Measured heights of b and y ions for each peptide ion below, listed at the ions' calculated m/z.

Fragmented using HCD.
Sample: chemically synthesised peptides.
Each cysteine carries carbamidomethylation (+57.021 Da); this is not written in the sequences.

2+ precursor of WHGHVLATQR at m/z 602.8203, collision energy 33
(175.12) 13 = y1
(324.15) 67 = b2
(381.17) 11 = b3
(404.23) 3 = y3
(412.74) 7 = y7 2+
(441.25) 7 = y8 2+
(475.26) 11 = y4
(509.78) 62 = y9 2+
(518.23) 5 = b4
(588.35) 28 = y5
(617.29) 8 = b5
(687.41) 23 = y6
(730.38) 3 = b6
(824.47) 21 = y7
(881.50) 100 = y8
(1018.55) 10 = y9

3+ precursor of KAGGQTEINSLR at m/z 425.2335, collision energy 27
(175.12) 7 = y1
(200.14) 2 = b2
(221.62) 2 = b5 2+
(245.14) 2 = y4 2+
(272.15) 2 = b6 2+
(288.20) 4 = y2
(301.68) 4 = y5 2+
(314.18) 3 = b4
(336.67) 2 = b7 2+
(375.24) 22 = y3
(442.24) 14 = b5
(489.28) 100 = y4
(543.29) 18 = b6
(602.36) 68 = y5
(672.33) 43 = b7
(731.40) 11 = y6
(785.42) 4 = b8
(832.45) 3 = y7

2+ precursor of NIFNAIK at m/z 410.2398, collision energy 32
(147.11) 48 = y1
(228.13) 16 = b2
(260.20) 43 = y2
(296.68) 2 = y5 2+
(331.23) 30 = y3
(375.20) 4 = b3
(445.28) 36 = y4
(592.35) 100 = y5
(705.43) 5 = y6

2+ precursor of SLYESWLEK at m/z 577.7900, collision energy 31
(147.11) 5 = y1
(201.12) 28 = b2
(276.16) 8 = y2
(364.19) 4 = b3
(389.24) 12 = y3
(477.73) 5 = y7 2+
(493.23) 1 = b4
(575.32) 7 = y4
(662.35) 40 = y5
(791.39) 39 = y6
(954.46) 100 = y7

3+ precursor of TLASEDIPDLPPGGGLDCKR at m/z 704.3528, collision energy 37
(175.12) 54 = y1
(215.14) 54 = b2
(286.18) 8 = b3
(431.71) 9 = y8 2+
(463.24) 30 = y3
(480.24) 51 = y9 2+
(528.77) 100 = y10 2+
(617.28) 10 = b6
(691.36) 8 = y5
(748.38) 11 = y6
(805.40) 16 = y7
(862.42) 38 = y8
(942.44) 12 = b9
(959.47) 90 = y9
(1056.53) 65 = y10
(1169.61) 13 = y11
(1381.69) 19 = y13

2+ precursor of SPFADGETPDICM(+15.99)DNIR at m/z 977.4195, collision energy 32
(175.12) 14 = y1
(185.09) 43 = b2
(288.20) 5 = y2
(332.16) 63 = b3
(402.25) 33 = y3
(403.20) 36 = b4
(517.27) 8 = y4
(518.22) 36 = b5
(575.25) 20 = b6
(625.78) 5 = y10 2+
(664.31) 7 = y5
(690.30) 2 = y11 2+
(704.29) 22 = b7
(805.34) 17 = b8
(824.34) 23 = y6
(902.39) 2 = b9
(933.90) 3 = y16 2+
(937.42) 23 = y7
(1017.42) 3 = b10
(1052.45) 8 = y8
(1130.50) 2 = b11
(1149.50) 100 = y9
(1250.55) 34 = y10
(1379.59) 8 = y11
(1436.61) 26 = y12
(1551.64) 23 = y13
(1622.68) 15 = y14
(1769.75) 6 = y15

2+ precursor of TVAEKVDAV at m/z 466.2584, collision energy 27
(118.09) 5 = y1
(189.12) 2 = y2
(201.12) 40 = b2
(272.16) 3 = b3
(415.73) 2 = y8 2+
(531.31) 7 = y5
(660.36) 9 = y6
(731.39) 100 = y7
(743.39) 3 = b7
(814.43) 5 = b8
(830.46) 2 = y8

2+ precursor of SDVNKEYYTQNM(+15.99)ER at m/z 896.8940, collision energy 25
(416.18) 14 = b4
(544.27) 29 = b5
(673.32) 57 = b6
(689.31) 29 = y10 2+
(693.30) 14 = y5
(746.33) 43 = y11 2+
(794.35) 43 = y6
(795.86) 86 = y12 2+
(836.38) 43 = b7
(957.41) 57 = y7
(999.44) 29 = b8
(1120.47) 86 = y8
(1249.52) 100 = y9